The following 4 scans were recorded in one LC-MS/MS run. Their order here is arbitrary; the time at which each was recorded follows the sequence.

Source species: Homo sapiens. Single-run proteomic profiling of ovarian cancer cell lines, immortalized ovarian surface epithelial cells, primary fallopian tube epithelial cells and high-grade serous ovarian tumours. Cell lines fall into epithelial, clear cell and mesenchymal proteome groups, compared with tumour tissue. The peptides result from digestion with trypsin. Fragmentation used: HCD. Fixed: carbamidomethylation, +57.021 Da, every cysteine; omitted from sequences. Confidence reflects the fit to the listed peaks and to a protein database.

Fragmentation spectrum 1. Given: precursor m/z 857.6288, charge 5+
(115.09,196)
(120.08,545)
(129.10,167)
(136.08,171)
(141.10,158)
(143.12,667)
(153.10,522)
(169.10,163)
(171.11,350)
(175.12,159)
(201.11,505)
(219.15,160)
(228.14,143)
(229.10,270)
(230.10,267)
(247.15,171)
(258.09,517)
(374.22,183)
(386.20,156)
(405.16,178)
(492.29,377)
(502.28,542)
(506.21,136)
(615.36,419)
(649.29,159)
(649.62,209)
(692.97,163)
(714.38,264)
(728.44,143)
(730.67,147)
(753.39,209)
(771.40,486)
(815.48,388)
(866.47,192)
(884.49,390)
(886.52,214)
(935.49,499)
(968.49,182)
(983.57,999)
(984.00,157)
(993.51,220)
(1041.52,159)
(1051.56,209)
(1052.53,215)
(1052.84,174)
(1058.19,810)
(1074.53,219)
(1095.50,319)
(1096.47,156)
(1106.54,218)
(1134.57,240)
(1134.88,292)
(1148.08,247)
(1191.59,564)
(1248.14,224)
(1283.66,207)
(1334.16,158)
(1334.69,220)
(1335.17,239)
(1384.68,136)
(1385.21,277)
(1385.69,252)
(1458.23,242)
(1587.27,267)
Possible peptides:
- AVSTGVQAGIPMPCFTTALSFYDGYRHEMLPASLIQAQR | 99%
Identified fragments: 983.57 y9+, 1058.19 y27+++, 143.12 a2+, 1191.59 y20++, 120.08 Imm-F, 502.28 y4+, 153.10 b2-H2O+, 258.09 internal-PC, 201.11 internal-PM-CO, 935.49 y16++, 771.40 b9+, 615.36 y5+, 884.49 b10+, 815.48 y7+, 492.29 y9++, 171.11 b2+, 229.10 internal-PM, 230.10 internal-PC-CO, 714.38 b8+, 1148.08 y19++, 1458.23 y25++, 1248.14 y21++, 1074.53 y18++, 886.52 y8+, 753.39 b9-H2O+, 1283.66 y22++, 866.47 b10-H2O+, 374.22 y3+, 405.16 internal-PCF, 136.08 Imm-Y, 169.10 internal-PA, 175.12 y1+, 1334.16 y23++, 141.10 internal-PA-CO, 984.00 y17-H2O++, 386.20 internal-TGVQ, 728.44 y6+, 228.14 internal-VQ, 506.21 internal-PCFT
Retention time: 242.5 min

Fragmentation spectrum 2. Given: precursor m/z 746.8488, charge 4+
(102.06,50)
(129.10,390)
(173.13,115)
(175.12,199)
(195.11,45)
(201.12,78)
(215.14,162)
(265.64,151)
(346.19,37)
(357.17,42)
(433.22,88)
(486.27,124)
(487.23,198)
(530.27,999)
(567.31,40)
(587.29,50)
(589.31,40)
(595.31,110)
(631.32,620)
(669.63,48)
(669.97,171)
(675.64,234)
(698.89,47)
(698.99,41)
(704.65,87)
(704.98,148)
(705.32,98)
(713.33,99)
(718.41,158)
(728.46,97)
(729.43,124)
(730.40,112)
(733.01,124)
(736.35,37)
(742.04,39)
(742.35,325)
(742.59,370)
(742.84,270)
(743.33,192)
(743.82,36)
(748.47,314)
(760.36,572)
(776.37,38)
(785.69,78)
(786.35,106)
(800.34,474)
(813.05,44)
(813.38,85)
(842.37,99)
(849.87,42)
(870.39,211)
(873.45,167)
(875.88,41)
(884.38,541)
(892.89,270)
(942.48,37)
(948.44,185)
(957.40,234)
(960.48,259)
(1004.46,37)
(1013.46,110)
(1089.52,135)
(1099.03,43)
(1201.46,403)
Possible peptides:
- SRENPEEDEDQRNPAKESLETPSNGR | 99%
Identified fragments: 530.27 y5+, 631.32 y6+, 760.36 y7+, 884.38 b15++, 800.34 b13++, 1201.46 b10+, 742.59 prec-NH3++++, 742.35 b19+++, 742.84 prec-NH3++++ isotope, 960.48 y9+, 957.40 b8+, 675.64 b17+++, 175.12 y1+, 487.23 b4+, 743.33 y7-NH3+, 948.44 b16++, 873.45 y8+, 265.64 y5++, 1089.52 y10+, 173.13 internal-SL-CO, 595.31 y16+++, 713.33 b6+, 842.37 b7+, 433.22 y4+, 704.65 b18+++, 201.12 internal-SL, 102.06 Imm-E, 357.17 b6++, 875.88 b15-NH3++, 346.19 y3+
Retention time: 66.3 min

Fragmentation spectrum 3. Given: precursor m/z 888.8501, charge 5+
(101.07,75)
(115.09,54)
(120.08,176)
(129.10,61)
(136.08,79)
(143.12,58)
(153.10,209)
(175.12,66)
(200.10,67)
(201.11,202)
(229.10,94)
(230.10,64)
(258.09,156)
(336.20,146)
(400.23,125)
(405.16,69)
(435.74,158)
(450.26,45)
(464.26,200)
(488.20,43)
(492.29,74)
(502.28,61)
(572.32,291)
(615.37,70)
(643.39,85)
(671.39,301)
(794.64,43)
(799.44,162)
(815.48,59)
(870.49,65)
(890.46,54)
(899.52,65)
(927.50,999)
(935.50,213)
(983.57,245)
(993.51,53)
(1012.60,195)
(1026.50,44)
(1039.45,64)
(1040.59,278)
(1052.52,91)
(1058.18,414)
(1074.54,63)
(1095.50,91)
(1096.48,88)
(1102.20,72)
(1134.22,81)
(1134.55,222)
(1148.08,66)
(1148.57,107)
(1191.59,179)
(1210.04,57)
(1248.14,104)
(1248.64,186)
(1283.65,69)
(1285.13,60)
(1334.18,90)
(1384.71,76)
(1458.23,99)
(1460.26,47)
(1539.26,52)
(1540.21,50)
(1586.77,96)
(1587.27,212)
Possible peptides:
- RAVSTGVQAGIPMPCFTTALSFYDGYRHEMLPASLIQAQR | 99%
Identified fragments: 927.50 b10+, 1058.18 y27+++, 671.39 b7+, 572.32 b6+, 1040.59 b11+, 983.57 y9+, 1134.55 y29+++ isotope, 935.50 y16++, 1587.27 y27++ isotope, 201.11 internal-PM-CO, 464.26 b10++, 1012.60 a11+, 1248.64 y21++ isotope, 1191.59 y20++, 120.08 Imm-F, 799.44 b8+, 435.74 b9++, 258.09 internal-PC, 336.20 b7++, 400.23 b8++, 1148.57 y19++ isotope, 1248.14 y21++, 1458.23 y25++, 1586.77 y27++, 229.10 internal-PM, 1334.18 y23++, 643.39 a7+, 1134.22 y29+++, 136.08 Imm-Y, 1384.71 y24++, 101.07 Imm-Q, 492.29 y9++, 615.37 y5+, 1283.65 y22++, 405.16 internal-PCF, 200.10 internal-QA, 175.12 y1+, 1148.08 y19++, 899.52 a10+, 870.49 b9+, 230.10 internal-PC-CO, 1074.54 y18++, 502.28 y4+, 815.48 y7+
Retention time: 239.2 min

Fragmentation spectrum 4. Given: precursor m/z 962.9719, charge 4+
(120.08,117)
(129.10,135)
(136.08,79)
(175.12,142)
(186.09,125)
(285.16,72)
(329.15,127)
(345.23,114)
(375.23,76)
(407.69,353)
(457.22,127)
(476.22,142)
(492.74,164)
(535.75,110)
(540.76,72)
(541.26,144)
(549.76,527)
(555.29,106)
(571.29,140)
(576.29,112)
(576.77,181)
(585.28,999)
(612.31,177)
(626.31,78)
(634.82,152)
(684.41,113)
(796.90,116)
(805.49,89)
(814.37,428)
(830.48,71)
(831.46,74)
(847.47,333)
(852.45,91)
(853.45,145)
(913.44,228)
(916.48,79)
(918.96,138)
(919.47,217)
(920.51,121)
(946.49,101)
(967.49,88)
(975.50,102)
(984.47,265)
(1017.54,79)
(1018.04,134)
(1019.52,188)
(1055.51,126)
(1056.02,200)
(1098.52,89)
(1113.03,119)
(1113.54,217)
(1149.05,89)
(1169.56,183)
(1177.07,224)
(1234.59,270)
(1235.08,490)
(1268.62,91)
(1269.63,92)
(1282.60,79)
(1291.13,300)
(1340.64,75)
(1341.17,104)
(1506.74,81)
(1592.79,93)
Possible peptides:
- PTRAEGSDVANAVLDGADCIMLSGETAKGDYPLEAVR | 99%
Identified fragments: 585.28 b12++, 549.76 b11++, 1235.08 y23++ isotope, 814.37 b8+, 407.69 b8++, 847.47 y7+, 1291.13 y24++, 1234.59 y23++, 984.47 b10+, 913.44 b9+, 1177.07 y22++, 919.47 y17++ isotope, 1113.54 y20++ isotope, 1056.02 y19++ isotope, 1019.52 y9+, 1169.56 b12+, 576.77 b12-NH3++, 612.31 b6+, 492.74 b10++, 634.82 b13++, 853.45 y16++, 541.26 b11-NH3++, 175.12 y1+, 918.96 y17++, 457.22 b9++, 1055.51 y19++, 186.09 internal-AN, 1113.03 y20++, 796.90 y15++, 345.23 y3+, 684.41 y6+, 576.29 b12-H2O++, 555.29 b5+, 975.50 y18++, 1592.79 y15+, 1269.63 b13+ isotope, 1268.62 b13+, 1098.52 b11+, 136.08 Imm-Y, 1282.60 y24-NH3++, 626.31 b13-NH3++, 1340.64 y25++, 540.76 b11-H2O++, 285.16 internal-VAN
Retention time: 222.9 min